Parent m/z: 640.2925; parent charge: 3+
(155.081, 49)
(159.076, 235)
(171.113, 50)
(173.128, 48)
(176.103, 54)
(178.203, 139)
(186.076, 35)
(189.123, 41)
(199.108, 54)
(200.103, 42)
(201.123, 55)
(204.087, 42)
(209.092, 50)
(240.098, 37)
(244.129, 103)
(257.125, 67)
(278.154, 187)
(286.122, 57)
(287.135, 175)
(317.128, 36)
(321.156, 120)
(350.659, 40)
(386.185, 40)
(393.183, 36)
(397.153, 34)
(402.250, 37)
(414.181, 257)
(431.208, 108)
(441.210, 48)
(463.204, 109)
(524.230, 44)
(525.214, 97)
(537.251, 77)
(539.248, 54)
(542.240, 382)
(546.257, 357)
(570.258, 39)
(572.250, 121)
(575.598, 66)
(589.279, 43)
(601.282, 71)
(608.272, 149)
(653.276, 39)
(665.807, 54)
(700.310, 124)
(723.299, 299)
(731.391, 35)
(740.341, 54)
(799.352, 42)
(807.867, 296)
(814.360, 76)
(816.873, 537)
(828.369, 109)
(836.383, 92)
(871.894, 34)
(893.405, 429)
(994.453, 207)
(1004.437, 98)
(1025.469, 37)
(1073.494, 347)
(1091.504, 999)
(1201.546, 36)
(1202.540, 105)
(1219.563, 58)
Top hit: SAQPGMQQPTGLDNTDMK, probability 99%
PTMs: none | Monoisotopic mass: 1917.8561 Da | Error: -0.2 ppm | Intensity explained: 77% | Cleavages seen: 13 of 17 | Source protein: Uncharacterized protein (LOC112278541, A0A2K1IA93) | Taxon: Physcomitrium patens | Residues the ladder does not order: S1-A2, P4-G5, N14-T15, M17-K18
Interpreted peaks: 155.081: int(PG); 159.076: b2; 171.113: int(GL); 199.108: int(PT); 200.103: int(AQ); 257.125: int(QQ); 278.154: y2; 286.122: int(PGM); 287.135: b3; 317.128: int(GMQ); 393.183: y3; 414.181: int(QPGM); 441.210: b5; 537.251: y10-H2O^2; 542.240: int(PGMQQ); 546.257: y10^2; 572.250: b6; 601.282: y11-H2O^2; 608.272: y5; 665.807: y12-NH3^2; 700.310: b7; 723.299: y6; 807.867: y15-H2O^2; 816.873: y15^2; 828.369: b8; 836.383: y7; 871.894: y16-H2O^2; 893.405: y8; 994.453: y9; 1073.494: y10-H2O; 1091.504: y10; 1201.546: y11-H2O; 1202.540: y11-NH3; 1219.563: y11

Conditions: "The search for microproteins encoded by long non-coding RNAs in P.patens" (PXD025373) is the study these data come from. The analysed material came from Physcomitrium patens. Conditions of this sample: material: gametophore; extract: endogenous peptides. A protease was not used on the sample before the peptides were measured. For these measurements the instrument was Q Exactive HF and fragmentation was done by HCD.